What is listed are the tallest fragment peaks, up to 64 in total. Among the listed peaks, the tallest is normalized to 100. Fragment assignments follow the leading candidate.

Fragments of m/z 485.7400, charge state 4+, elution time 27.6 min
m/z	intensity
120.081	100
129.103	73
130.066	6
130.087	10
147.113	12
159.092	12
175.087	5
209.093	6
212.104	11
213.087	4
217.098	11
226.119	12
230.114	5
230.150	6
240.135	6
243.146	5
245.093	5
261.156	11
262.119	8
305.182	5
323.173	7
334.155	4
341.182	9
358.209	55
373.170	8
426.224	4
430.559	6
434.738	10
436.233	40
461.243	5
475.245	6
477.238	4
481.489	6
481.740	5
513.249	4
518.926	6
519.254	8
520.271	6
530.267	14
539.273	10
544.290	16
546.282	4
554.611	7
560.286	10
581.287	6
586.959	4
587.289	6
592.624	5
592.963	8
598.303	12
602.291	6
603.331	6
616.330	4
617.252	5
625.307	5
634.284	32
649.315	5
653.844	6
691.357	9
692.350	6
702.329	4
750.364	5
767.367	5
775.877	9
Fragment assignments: 147.113 y(1) +K; 261.156 y(2) +N; 358.209 y(3) +P; 544.290 y(4) +W; 691.357 y(5) +F; 539.273 y(8)^2 +EEK; 653.844 y(10)^2 +TK; 436.233 y(10)^3; 775.877 y(12)^2 +ED; 560.286 y(13)^3 +K; 598.303 y(14)^3 +N; 262.119 b(2) +FN; 519.254 b(4) +KE; 634.284 b(5) +D; 625.307 b(10)^2; 129.103 y(1)-H2O; 130.087 y(1)-NH3; 243.146 y(2)-H2O; 341.182 y(3)-NH3; 530.267 y(8)-H2O^2; 767.367 y(12)-NH3^2; 245.093 b(2)-NH3; 617.252 b(5)-NH3; 481.489 p-NH3^4; 212.104 internal PN; 230.150 internal TK; 334.155 internal FW; 373.170 internal KED; 120.081 immonium F; 159.092 immonium W; 481.740 p-NH3^4+i
Peptide: FNKEDTKEEKFWPNK
Probability: 0.90
Competing matches: -
Modifications: none | Error: -8.6 ppm | Share of listed intensity explained: 73% | Protein: Serpin B3 (SERPINB3, P29508) | Residues: 190-204 | Stretches of unproven order: T6-K7, E8-K10

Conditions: The analysed material came from Homo sapiens. The protease here was trypsin. Fragmentation method: HCD.